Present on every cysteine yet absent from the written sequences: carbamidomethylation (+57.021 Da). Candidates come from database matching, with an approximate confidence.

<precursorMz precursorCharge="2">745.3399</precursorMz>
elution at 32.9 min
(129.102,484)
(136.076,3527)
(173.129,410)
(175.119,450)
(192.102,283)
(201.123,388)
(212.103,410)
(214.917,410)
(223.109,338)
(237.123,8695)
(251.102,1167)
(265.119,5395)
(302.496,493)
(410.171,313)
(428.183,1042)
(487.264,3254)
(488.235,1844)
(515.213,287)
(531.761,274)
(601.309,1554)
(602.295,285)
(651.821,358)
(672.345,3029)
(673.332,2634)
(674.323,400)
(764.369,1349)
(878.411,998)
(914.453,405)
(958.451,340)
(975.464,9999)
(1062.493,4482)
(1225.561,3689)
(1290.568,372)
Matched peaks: immonium Y = 136.076; y1 = 175.119; int. PN = 212.103; int. YS-CO = 223.109; a2 = 237.123; int. YS = 251.102; b2 = 265.119; b3-H2O = 410.171; b3 = 428.183; y4 = 487.264; y8++ = 488.235; b4 = 515.213; y5 = 601.309; y6 = 764.369; y7 = 878.411; y8 = 975.464; y9 = 1062.493; y10 = 1225.561
Peptide call: TYYSPNYNPQSR (confident, 99%)
Modifications: none; Formula: C66H92N18O22; Calculated monoisotopic mass: 1488.6634 Da; Precursor error: +1.3 ppm; Explained intensity: 82%; Cleavages seen: 8 of 11; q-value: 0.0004; Species: Homo sapiens; Precursor neutral mass: 1488.665 Da; Cleavage: one end was not made by the enzyme

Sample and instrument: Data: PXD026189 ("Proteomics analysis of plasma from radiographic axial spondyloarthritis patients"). Sample species: Homo sapiens. Conditions of this sample: material: depleted plasma; treatment: adalimumab; clinical group: axial spondyloarthritis, responder. Proteolytic enzyme: trypsin. These spectra were measured on Q Exactive HF.